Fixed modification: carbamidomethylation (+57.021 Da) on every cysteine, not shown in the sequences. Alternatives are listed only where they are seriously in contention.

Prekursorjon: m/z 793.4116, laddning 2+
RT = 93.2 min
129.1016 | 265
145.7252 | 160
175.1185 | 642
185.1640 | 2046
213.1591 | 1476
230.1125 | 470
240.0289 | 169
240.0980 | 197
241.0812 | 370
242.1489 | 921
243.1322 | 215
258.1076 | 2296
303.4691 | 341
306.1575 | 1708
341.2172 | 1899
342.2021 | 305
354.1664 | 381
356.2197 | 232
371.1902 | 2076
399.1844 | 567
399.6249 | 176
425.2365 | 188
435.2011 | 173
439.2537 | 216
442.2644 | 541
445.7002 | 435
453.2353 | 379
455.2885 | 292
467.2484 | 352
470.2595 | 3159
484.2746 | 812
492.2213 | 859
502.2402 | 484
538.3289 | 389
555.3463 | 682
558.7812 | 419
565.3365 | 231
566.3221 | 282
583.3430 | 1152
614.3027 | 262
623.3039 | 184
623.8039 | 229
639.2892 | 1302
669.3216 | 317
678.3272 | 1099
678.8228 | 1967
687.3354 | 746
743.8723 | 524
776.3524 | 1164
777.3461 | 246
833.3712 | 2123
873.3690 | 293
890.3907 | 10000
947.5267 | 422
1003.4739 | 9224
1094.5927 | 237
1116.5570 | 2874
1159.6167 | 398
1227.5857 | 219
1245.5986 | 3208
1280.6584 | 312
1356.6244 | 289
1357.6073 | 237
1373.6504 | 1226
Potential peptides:
#1 VLQEILGGHFGEMR (0.99)
Intensity explained: 92%; Backbone bonds with an ion: 13 of 13; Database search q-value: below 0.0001; Order taken from the database: none
Marked peaks: 175.1185 (y1); 185.1640 (a2); 213.1591 (b2); 230.1125 (int. QE-CO); 240.0980 (int. QE-H2O); 242.1489 (int. LQ); 243.1322 (int. EI); 258.1076 (int. QE); 306.1575 (y2); 341.2172 (b3); 356.2197 (int. EIL); 371.1902 (int. LQE); 435.2011 (y3); 442.2644 (a4); 445.7002 (y8++); 453.2353 (b4-NH3); 470.2595 (b4); 484.2746 (int. LQEI); 492.2213 (y4); 502.2402 (y9++); 555.3463 (a5); 558.7812 (y10++); 565.3365 (b5-H2O); 566.3221 (b5-NH3); 583.3430 (b5); 614.3027 (y11-H2O++); 623.3039 (y11++); 623.8039 (y11++ isotope); 639.2892 (y5); 678.3272 (y12-H2O++); 678.8228 (y12-NH3++); 687.3354 (y12++); 743.8723 (y13++); 776.3524 (y6); 833.3712 (y7); 873.3690 (y8-NH3); 890.3907 (y8); 947.5267 (b9); 1003.4739 (y9); 1094.5927 (b10); 1116.5570 (y10); 1227.5857 (y11-H2O); 1245.5986 (y11); 1280.6584 (b12); 1356.6244 (y12-NH3); 1373.6504 (y12)

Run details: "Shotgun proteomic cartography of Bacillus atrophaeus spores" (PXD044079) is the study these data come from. Source organism: Bacillus atrophaeus ATCC 9372. The sample: strain: ATCC 9372; material: spores; extract: SDS-PAGE single band, trypsin digest. Proteolysis was carried out with trypsin. Mass spectrometer: Q Exactive HF.